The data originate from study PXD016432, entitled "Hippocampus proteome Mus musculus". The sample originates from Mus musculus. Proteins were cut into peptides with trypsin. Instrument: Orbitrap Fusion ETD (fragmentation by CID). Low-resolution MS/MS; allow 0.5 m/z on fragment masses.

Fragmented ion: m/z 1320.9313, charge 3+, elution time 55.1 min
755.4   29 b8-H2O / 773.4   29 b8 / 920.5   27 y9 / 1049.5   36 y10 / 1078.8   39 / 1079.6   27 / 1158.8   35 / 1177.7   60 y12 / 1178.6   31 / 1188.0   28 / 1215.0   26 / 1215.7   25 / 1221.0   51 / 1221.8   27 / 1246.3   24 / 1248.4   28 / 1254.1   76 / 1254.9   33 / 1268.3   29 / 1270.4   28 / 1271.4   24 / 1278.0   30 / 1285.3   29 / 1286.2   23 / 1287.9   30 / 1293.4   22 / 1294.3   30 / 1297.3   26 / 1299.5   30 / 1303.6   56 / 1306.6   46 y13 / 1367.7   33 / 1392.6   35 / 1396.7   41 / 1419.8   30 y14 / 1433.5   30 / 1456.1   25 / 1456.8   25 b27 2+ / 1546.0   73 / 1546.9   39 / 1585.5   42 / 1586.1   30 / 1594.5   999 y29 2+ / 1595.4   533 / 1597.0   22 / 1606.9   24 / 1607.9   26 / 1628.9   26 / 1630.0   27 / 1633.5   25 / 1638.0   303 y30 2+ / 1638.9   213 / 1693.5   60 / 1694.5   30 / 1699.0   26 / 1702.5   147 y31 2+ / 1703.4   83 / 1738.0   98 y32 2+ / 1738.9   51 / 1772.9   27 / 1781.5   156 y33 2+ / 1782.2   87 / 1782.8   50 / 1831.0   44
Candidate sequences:
1. TVVVSAESPPQMDESSC[+57.0215]PSHQ[+0.9840]TWLEGAEATALAC[+57.0215]SAR 70%
2. TVVVSAESPPQ[+0.9840]MDESSC[+57.0215]PSHQTWLEGAEATALAC[+57.0215]SAR 15%
Localization is not certain.
Protein: Intercellular adhesion molecule 5 (Icam5, Q60625); Location: 656-692; Measured neutral mass: 3959.772 Da